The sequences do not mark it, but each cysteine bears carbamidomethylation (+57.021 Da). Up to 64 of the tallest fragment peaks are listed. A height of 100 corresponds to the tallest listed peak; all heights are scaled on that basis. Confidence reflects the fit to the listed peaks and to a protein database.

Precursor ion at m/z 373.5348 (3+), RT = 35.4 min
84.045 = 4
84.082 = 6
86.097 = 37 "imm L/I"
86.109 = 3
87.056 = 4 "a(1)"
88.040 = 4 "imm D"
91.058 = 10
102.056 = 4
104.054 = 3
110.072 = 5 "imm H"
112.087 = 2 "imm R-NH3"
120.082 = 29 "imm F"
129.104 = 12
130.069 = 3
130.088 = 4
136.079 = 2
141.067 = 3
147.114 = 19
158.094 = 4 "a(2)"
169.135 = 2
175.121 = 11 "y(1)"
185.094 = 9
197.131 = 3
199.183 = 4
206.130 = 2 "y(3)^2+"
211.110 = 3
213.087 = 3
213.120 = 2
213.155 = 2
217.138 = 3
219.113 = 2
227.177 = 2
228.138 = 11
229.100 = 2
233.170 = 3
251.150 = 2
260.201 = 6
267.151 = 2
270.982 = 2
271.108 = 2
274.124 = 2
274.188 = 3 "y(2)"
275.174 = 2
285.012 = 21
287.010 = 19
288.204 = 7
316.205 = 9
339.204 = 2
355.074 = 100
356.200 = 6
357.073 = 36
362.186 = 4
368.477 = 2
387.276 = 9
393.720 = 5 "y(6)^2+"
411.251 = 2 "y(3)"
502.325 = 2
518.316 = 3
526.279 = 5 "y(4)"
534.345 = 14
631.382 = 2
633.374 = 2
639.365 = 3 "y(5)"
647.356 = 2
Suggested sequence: NAFFLDHVR
P(correct): 80%
Neutral mass: 1117.583 Da

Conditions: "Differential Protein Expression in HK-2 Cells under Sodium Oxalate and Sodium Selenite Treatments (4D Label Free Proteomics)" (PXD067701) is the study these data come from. Origin (species): Homo sapiens. Conditions of this sample: strain: HK-2; material: cells. Proteins were subjected to digestion with trypsin. The mass spectrometer used was Q Exactive, with HCD as the fragmentation method.